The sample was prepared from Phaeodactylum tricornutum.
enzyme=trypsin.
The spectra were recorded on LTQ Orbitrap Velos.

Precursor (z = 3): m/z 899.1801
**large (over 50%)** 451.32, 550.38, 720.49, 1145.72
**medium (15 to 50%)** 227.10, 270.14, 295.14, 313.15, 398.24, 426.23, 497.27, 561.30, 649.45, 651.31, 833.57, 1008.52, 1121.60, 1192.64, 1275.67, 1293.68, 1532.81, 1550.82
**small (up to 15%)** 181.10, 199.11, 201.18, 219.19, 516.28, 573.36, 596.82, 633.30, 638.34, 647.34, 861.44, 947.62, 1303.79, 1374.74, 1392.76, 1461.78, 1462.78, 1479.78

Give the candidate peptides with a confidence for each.
1. [Acetyl]-TTPATHPIFLATVSAPTNIAVVK[iTRAQ8plex] [99%]

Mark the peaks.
{"181.10": "internal TP-H2O", "199.11": "internal TP", "227.10": "b2-H2O", "270.14": "internal TPA", "295.14": "internal PTN-H2O", "313.15": "internal PTN", "398.24": "internal NIAV", "426.23": "internal PTNI", "451.32": "y1", "497.27": "internal PTNIA", "550.38": "y2", "561.30": "b10++", "573.36": "y8++", "596.82": "b11++", "633.30": "b6-H2O", "638.34": "b12-H2O++", "647.34": "b12++", "649.45": "y3", "651.31": "b6", "720.49": "y4", "833.57": "y5", "861.44": "b8", "947.62": "y6", "1008.52": "b9", "1121.60": "b10", "1145.72": "y8", "1192.64": "b11", "1275.67": "b12-H2O", "1293.68": "b12", "1303.79": "y10", "1374.74": "b13-H2O", "1392.76": "b13", "1461.78": "b14-H2O", "1462.78": "b14-H2O M+1", "1479.78": "b14", "1532.81": "b15-H2O", "1550.82": "b15"}